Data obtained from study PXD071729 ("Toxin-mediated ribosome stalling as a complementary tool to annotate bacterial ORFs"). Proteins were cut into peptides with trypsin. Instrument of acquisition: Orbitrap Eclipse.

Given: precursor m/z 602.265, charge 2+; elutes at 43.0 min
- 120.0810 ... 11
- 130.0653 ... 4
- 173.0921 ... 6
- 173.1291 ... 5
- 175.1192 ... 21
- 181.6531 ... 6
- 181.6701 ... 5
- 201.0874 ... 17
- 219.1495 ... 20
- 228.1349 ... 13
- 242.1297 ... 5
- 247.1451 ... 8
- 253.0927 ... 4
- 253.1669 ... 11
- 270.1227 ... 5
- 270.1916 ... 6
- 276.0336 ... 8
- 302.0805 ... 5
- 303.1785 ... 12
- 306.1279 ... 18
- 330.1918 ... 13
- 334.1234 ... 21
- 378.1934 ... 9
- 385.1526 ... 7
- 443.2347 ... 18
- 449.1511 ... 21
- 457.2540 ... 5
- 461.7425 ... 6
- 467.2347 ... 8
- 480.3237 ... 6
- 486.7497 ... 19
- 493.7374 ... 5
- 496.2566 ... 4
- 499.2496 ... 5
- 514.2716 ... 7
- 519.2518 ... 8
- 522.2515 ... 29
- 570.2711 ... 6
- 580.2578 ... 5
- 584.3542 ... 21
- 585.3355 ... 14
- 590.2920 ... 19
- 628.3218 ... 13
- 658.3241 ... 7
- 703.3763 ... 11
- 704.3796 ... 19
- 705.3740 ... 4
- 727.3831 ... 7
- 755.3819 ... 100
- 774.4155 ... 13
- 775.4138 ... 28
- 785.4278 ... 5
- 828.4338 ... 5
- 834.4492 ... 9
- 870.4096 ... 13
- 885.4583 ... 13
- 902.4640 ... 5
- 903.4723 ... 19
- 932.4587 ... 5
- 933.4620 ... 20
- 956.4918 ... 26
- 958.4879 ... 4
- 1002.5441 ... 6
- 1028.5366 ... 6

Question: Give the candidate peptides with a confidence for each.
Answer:
* M(+15.99)WDPGSGPAGGR, probability 99%

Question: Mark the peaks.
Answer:
| m/z | ion |
|---|---|
| 175.1192 | y1 |
| 270.1227 | b2-CH4SO |
| 306.1279 | a2 |
| 334.1234 | b2 |
| 378.1934 | y9^2 |
| 385.1526 | b3-CH4SO |
| 449.1511 | b3 |
| 457.2540 | y5 |
| 514.2716 | y6 |
| 570.2711 | parent-CH4SO^2 |
| 658.3241 | y8 |
| 755.3819 | y9 |
| 870.4096 | y10 |
Looks chimeric with: AEVQAIATDGAR (2+, m/z 601.31): b2 201.0874, y3 303.1785, b5 499.2496, y5 519.2518, y6 590.2920, y7 703.3763, y8 774.4155